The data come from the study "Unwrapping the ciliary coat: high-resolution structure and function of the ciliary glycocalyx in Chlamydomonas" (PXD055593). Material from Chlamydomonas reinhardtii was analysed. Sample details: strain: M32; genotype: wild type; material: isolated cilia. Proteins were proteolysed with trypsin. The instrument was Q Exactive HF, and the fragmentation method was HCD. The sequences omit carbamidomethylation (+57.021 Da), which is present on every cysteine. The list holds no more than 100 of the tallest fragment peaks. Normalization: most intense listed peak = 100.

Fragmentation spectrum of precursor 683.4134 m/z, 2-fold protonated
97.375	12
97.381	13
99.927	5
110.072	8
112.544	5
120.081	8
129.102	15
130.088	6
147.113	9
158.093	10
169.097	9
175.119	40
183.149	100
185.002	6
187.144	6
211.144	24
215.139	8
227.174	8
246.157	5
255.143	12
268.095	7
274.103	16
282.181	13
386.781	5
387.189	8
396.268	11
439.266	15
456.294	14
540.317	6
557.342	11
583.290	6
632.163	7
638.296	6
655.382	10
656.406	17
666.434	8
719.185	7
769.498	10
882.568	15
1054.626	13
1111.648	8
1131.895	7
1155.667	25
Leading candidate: PITGDLLVTPLAR
Chance of being right: 99%
Mods: none; Theoretical neutral mass: 1364.8028 Da; Mass error: +6.9 ppm; Matched intensity: 66%; Bonds covered: 9 of 12; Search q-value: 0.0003; Protein match: Uncharacterized protein (CHLRE_17g732150v5, A8JFD9); Protein's organism: Chlamydomonas reinhardtii; Precursor neutral mass: 1364.812 Da; Peptide ends: one end was not made by the enzyme; Order taken from the database: P1-I2, G4-D5, P10-L11
Labelled peaks: {"y1-NH3": 158.09, "y1": 175.12, "a2": 183.15, "int IT-CO": 187.14, "b2": 211.14, "int IT": 215.14, "int LL": 227.17, "y2": 246.16, "int TGD": 274.10, "int PLA": 282.18, "int ITGD": 387.19, "y4-NH3": 439.27, "y4": 456.29, "y5-NH3": 540.32, "y5": 557.34, "y6": 656.41, "y7": 769.50, "y8": 882.57, "y10": 1054.63, "y11": 1155.67}